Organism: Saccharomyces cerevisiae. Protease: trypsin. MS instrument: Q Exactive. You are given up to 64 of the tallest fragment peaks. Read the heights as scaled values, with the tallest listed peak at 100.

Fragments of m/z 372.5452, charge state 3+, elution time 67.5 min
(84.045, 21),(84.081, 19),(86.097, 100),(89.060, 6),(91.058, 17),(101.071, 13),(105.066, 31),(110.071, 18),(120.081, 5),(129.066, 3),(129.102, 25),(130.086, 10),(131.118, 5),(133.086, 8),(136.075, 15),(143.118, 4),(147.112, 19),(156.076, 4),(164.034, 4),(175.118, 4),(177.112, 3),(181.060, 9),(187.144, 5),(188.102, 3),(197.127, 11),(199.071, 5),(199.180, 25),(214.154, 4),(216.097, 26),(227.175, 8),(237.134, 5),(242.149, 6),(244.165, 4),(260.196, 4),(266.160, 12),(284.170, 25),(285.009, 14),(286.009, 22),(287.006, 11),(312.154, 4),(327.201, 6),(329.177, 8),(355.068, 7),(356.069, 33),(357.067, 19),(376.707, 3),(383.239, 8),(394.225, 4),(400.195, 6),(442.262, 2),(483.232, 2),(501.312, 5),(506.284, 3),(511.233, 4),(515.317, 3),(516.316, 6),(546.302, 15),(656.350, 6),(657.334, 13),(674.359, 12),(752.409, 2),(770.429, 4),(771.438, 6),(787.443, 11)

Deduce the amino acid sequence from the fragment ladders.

Neutral precursor mass: 1114.614 Da, from m/z 372.5452 at charge 3+.

Start at 19.018 (water plus a proton) and follow the y series from the C-terminus:
y1 147.112: +128.094 = K
y2 284.170: +137.058 = H
y3 383.239: +99.069 = V
y4 546.302: +163.063 = Y
y5 674.359: +128.057 = Q
y6 787.443: +113.084 = L/I
Last y ion to whole peptide (MH+): 328.18 = a stretch that the mass alone does not identify

Here is the b series, read from the N-terminus and starting from a proton (1.007):
b2 216.097: +215.090 = perhaps N + T, or Q + S (order unknown)
b3 329.177: +113.080 = L/I
b4 442.262: +113.085 = L/I

So far the sequence reads [215.090]LLQYVHK, with masses in place of the unread parts. Each L may be isoleucine.

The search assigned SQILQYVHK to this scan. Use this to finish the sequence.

Gap 215.090 -> SQ (215.091)
Whole peptide: calculated 1114.613 Da, measured 1114.614.

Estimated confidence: high, 99%
Explained peaks:
y1	147.112
y2	284.170
y3	383.239
y4	546.302
y5	674.359
y6	787.443
y6 2+	394.225
b2	216.097
b3	329.177
b4	442.262
y1-H2O	129.102
y1-NH3	130.086
y2-H2O	266.160
y5-NH3	657.334
y8-NH3 2+	506.284
b2-NH3	199.071
b3-NH3	312.154
a2	188.102
IL-CO internal	199.180
QI-CO internal	214.154
IL internal	227.175
VH internal	237.134
QI internal	242.149
YVH internal	400.195
immonium Q-NH3	84.045
immonium K-NH3	84.081
immonium L/I	86.097
immonium Q	101.071
immonium H	110.071
immonium Y	136.075